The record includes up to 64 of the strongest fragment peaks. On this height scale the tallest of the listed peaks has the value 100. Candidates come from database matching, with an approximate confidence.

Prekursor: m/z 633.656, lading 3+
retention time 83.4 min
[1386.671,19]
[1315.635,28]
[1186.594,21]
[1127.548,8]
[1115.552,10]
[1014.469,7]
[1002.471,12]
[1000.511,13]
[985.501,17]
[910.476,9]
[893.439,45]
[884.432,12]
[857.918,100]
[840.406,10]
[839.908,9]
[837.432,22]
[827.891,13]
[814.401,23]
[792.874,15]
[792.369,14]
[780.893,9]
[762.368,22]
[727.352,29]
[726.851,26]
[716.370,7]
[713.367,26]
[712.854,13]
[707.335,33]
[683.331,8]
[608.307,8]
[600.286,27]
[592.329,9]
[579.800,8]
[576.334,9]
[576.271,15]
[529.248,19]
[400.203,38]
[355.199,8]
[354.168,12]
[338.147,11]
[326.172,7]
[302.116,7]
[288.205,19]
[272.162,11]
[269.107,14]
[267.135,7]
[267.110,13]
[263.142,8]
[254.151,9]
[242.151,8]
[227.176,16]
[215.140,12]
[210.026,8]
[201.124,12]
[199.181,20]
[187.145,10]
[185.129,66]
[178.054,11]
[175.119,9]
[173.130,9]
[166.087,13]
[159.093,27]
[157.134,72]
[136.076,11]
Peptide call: IASTIGRDEGWLAEHML, probability 99%
Chemical formula: C83H131N23O26S | Explained intensity: 54% | Bonds covered: 11 of 16 | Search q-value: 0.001 | Observed mass: 1897.946 Da | Cleavage: one end was not made by the enzyme | Residues the ladder does not order: T4-I5, G6-G10
Matched peaks:
a2: 157.134
immonium W: 159.093
b2: 185.129
internal TI-28: 187.145
internal TI: 215.140
b3-18: 254.151
y2: 263.142
internal EH: 267.110
internal HM: 269.107
b3: 272.162
internal AEH: 338.147
b4-18: 355.199
y3: 400.203
y4: 529.248
y5: 600.286
y12^2: 707.335
y6: 713.367
y14^2: 814.401
y15^2: 857.918
b16^2: 884.432
y16^2: 893.439
b10: 1000.511
b11: 1186.594

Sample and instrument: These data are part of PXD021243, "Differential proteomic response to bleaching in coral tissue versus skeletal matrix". The protein sample was treated with trypsin for digestion. Acquisition details: instrument Q Exactive, fragmentation HCD.